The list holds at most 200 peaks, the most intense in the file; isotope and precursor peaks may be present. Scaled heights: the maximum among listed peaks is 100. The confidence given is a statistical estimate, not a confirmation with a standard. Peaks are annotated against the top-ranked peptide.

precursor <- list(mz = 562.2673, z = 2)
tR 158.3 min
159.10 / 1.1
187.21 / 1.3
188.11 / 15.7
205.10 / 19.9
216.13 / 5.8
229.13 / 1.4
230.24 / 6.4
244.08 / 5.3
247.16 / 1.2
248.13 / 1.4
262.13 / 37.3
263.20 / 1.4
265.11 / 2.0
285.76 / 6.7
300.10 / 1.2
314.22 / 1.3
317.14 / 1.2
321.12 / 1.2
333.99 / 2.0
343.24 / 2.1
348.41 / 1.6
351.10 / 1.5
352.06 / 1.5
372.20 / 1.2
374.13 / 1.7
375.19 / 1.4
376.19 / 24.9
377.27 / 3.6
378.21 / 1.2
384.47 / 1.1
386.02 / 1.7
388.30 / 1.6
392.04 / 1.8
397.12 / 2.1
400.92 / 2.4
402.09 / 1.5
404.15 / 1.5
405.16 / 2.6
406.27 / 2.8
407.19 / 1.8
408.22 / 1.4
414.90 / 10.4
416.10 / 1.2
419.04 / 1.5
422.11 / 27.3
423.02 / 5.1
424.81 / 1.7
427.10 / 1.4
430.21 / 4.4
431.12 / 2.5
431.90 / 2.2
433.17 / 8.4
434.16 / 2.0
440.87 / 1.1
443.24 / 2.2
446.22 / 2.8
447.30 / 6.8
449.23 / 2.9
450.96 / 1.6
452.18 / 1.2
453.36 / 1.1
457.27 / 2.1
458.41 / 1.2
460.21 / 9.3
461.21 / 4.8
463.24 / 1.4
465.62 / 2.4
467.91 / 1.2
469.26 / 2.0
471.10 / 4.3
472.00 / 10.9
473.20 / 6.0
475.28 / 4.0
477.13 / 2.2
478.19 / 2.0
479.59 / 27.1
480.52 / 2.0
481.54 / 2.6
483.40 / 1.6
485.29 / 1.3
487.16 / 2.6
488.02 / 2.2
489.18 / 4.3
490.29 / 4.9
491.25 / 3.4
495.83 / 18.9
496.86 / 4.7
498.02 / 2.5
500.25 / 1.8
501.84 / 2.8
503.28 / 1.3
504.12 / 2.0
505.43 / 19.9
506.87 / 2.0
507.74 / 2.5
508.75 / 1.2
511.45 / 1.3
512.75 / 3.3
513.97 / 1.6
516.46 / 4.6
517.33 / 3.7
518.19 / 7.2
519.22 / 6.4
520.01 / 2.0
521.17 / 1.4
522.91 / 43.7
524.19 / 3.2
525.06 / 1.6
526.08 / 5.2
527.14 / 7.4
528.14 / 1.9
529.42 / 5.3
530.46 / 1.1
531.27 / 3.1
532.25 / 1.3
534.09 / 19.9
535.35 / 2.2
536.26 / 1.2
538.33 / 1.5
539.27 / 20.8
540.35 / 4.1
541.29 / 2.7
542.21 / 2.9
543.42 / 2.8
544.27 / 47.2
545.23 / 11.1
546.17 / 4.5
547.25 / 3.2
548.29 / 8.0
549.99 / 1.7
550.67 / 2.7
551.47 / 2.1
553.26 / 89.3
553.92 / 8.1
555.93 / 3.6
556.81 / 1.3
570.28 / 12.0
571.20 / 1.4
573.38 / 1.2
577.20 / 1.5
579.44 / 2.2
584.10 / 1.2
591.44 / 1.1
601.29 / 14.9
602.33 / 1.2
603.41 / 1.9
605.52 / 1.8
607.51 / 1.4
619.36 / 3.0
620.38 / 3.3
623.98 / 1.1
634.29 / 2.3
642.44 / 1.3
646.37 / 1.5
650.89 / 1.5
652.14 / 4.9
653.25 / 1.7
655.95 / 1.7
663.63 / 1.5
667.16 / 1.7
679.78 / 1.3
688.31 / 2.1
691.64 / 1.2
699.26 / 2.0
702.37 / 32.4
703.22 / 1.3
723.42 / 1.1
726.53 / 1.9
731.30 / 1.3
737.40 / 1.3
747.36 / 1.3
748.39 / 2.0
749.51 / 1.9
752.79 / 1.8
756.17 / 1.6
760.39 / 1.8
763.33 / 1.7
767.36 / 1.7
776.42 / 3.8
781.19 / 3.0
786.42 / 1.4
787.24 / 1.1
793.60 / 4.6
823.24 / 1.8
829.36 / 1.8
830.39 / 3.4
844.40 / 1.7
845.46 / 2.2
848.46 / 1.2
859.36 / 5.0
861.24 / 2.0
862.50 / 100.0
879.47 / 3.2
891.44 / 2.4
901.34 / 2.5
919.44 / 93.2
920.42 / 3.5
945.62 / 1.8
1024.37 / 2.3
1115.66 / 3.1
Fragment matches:
- y1, 205.10
- y2-18, 244.08
- y2, 262.13
- b1, 343.24
- y3, 422.11
- y3 iso1, 423.02
- precursor-18^2, 553.26
- b3, 601.29
- b3 iso1, 602.33
- y5-18, 634.29
- y5, 652.14
- y5 iso1, 653.25
- b4, 702.37
- b4 iso1, 703.22
- y6, 781.19
- b5, 862.50
- b6-18, 901.34
- b6, 919.44
- b6 iso1, 920.42
Possible peptides:
1. (+229.16)-LEETC(+57.02)GW (99%)
Modified residues: a TMT 6/10/11-plex tag on the N-terminus and carbamidomethylation on C5; Formula: C46[13C]4H75N10[15N]O16S; Theoretical neutral mass: 1122.5219 Da; Intensity explained: 39%; Bond coverage: 6 of 6; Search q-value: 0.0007; Protein: 1,4-alpha-glucan branching enzyme (Gbe1, A0A0G2JTB2); Order not fixed by the main ion series: none

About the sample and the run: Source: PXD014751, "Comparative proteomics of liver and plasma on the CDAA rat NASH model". The sample comes from Rattus norvegicus. Sample conditions: strain: Han Wistar (RjHan:WI); time: 12 weeks on diet; diet: CDAA and CSAA animals mixed in one TMT plex. The protein sample was treated with trypsin for digestion. Peptides were fragmented with CID and the spectra were recorded on Orbitrap Fusion Lumos. Expect fragment mass errors of up to 0.5 m/z.